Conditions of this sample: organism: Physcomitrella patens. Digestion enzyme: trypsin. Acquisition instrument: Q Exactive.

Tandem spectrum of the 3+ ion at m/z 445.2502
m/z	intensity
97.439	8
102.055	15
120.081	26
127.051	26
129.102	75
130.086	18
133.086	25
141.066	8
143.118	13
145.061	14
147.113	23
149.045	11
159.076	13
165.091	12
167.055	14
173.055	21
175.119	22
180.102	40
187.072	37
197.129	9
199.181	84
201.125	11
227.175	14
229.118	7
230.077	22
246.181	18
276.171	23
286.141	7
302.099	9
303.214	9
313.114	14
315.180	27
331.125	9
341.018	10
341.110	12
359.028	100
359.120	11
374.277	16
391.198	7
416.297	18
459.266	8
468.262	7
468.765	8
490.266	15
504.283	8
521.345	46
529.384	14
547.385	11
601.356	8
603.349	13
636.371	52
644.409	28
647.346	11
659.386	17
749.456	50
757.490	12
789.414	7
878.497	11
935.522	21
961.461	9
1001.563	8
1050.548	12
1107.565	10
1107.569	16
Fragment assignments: y_1 (147.113), y_2 (246.181), y_3 (374.277), y_4 (521.345), y_5 (636.371), y_6 (749.456), y_7 (878.497), y_8 (935.522), y_8^2 (468.262), y_9 (1050.548), y_10 (1107.569), b_2 (227.175), y_1-H2O (129.102), y_1-NH3 (130.086), a_2 (199.181), internal GDG (230.077), internal LGD (286.141), internal DGE (302.099), internal GDGE (359.120), internal DFK (391.198), internal DFKV (490.266), internal LDFK (504.283), immonium E (102.055), immonium F (120.081)
Matches:
1. ILGDGELDFKVK (secure, 99%)
Chemical formula: C61H100N14O19 | Mass error: -0.1 ppm | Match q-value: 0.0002 | Stretches of unproven order: none